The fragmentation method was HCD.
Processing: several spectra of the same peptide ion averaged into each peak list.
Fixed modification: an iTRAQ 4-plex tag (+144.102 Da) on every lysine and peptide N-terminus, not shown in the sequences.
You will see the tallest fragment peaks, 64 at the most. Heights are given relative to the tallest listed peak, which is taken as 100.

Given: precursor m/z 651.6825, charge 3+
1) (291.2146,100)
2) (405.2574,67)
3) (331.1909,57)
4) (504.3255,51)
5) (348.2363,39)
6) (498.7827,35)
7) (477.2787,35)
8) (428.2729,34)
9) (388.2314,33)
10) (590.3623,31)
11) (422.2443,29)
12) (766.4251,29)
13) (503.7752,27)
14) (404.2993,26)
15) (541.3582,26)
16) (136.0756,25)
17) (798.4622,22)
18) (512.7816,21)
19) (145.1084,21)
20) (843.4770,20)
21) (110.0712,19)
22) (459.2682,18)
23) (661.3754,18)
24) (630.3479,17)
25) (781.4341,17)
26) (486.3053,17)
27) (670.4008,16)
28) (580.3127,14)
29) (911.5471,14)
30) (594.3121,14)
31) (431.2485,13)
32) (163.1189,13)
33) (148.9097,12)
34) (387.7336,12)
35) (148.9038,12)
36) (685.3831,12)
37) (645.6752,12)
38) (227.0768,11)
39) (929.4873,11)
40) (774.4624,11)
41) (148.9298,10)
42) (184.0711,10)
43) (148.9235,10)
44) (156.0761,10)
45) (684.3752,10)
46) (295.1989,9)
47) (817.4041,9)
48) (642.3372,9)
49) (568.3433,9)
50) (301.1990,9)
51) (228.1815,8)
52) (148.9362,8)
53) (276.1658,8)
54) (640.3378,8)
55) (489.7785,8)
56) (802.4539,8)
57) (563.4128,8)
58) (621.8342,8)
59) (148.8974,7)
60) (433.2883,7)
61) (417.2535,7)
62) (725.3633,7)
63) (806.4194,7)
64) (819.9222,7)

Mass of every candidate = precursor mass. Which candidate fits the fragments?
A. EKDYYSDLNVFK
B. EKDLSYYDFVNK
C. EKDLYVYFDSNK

(B)
b and y ions with a match: 3 for A, 13 for B and 6 for C.

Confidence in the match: near certain, 99%
Labelled peaks: 136.0756: imm(Y) | 145.1084: whole tag | 291.2146: y1 | 331.1909: b3++ | 387.7336: b4++ | 388.2314: y2-NH3 | 405.2574: y2 | 422.2443: b5-H2O++ | 431.2485: b5++ | 503.7752: b6-H2O++ | 504.3255: y3 | 512.7816: b6++ | 594.3121: b7++ | 645.6752: prec-H2O+++ | 661.3754: b3 | 725.3633: b9++ | 766.4251: y5 | 774.4624: b4 | 843.4770: b5-H2O | 929.4873: y6